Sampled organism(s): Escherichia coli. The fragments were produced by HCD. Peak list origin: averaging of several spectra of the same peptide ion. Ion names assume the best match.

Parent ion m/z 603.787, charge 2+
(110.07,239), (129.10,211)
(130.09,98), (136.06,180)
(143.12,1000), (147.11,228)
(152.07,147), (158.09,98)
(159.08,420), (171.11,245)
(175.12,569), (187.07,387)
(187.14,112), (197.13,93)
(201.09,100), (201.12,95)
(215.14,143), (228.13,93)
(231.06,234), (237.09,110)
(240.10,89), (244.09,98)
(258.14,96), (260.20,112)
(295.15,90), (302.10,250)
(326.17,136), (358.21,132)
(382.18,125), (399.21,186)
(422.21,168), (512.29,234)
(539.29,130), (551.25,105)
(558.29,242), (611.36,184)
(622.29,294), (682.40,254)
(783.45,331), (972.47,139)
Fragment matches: y_1 +K 147.11, y_3 +M[Oxidation]Q 422.21, y_4 +E 551.25, y_5 +A 622.29, b_2 +AV 171.11, y_1-H2O 129.10, y_1-NH3 130.09, y_3-CH4SO 358.21, y_5-CH4SO 558.29, y_9-CH4SO 972.47, a_2 143.12, a_3 258.14, internal N[Deamidated]DA 302.10
Candidate sequences:
  AVN[Deamidated]DAIAEM[Oxidation]QK, probability 99%
Theoretical neutral mass: 1205.5598 Da | Intensity explained: 39% | Protein: L-cystine-binding protein TcyJ (tcyJ, P0AEM9) | Protein positions: 238-248 | Taxon: Escherichia coli | Order taken from the database: A1-V2, N3-I6, M9-Q10